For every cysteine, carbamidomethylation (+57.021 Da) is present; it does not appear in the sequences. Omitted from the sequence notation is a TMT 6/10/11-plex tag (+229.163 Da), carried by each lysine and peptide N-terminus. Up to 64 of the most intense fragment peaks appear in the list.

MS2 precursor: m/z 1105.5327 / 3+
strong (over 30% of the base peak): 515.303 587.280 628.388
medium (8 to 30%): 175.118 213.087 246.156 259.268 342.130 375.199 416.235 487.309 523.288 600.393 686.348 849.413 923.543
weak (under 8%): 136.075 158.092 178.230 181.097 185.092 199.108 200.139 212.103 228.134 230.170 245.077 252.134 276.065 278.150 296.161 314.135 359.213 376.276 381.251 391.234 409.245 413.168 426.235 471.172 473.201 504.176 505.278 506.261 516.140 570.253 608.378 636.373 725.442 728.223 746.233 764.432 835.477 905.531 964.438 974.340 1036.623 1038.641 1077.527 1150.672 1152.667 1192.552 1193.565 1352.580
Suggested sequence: EGVIPPTINIQTPDEECDLDYVPDEAR (high)
Mods: only the fixed ones
Elemental formula: C140[13C]4H225N34[15N]O52S
Calculated monoisotopic mass: 3313.5863 Da
Mass error: -3.0 ppm
Matched intensity: 90%
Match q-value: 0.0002
From protein: 3-oxoacyl-[acyl-carrier-protein] synthase 2 (fabF, O34340)
Location: 359-385
Neutral mass: 3313.576 Da
Stretches of unproven order: P6-T7, I10-E16, P23-D24
Fragment annotation: y1 = 175.118; y2 = 246.156; y3 = 375.199; y5 = 587.280; y6 = 686.348; y7 = 849.413; y8 = 964.438; y9 = 1077.527; y10 = 1192.552; y11 = 1352.580; b1 = 359.213; b2 = 416.235; b3 = 515.303; b4 = 628.388; b5 = 725.442; b7 = 923.543; b8 = 1036.623; b9 = 1150.672; y1-NH3 = 158.092; y4-NH3 = 473.201; y5-NH3 = 570.253; b7-H2O = 905.531; a3 = 487.309; a4 = 600.393; internal-PT-H2O = 181.097; internal-PD-CO = 185.092; internal-PT = 199.108; internal-IN-CO = 200.139; internal-PD = 213.087; internal-IN = 228.134; internal-DE = 245.077; internal-CD = 276.065; internal-PPT-H2O = 278.150; internal-PPT = 296.161; internal-TPD = 314.135; internal-PDE = 342.130; internal-IPPT = 409.245; internal-PDEA = 413.168; internal-PTIN = 426.235; internal-PDEE = 471.172; internal-CDLD = 504.176; internal-PPTIN = 523.288; internal-PPTINI = 636.373; internal-PDEECD = 746.233; imm. Y = 136.075; intact tag = 230.170; y10+i = 1193.565

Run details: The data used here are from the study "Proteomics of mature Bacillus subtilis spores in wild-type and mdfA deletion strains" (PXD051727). This one is from Bacillus subtilis PY79. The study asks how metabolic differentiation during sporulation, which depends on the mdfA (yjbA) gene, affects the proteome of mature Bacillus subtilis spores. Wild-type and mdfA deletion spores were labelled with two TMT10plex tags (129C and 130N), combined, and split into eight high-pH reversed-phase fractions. Sample conditions: strain: PY79; material: mature spores; extract: high pH reversed-phase peptide fraction; fraction: 1. The digest was prepared with trypsin. The instrument used was Orbitrap Fusion.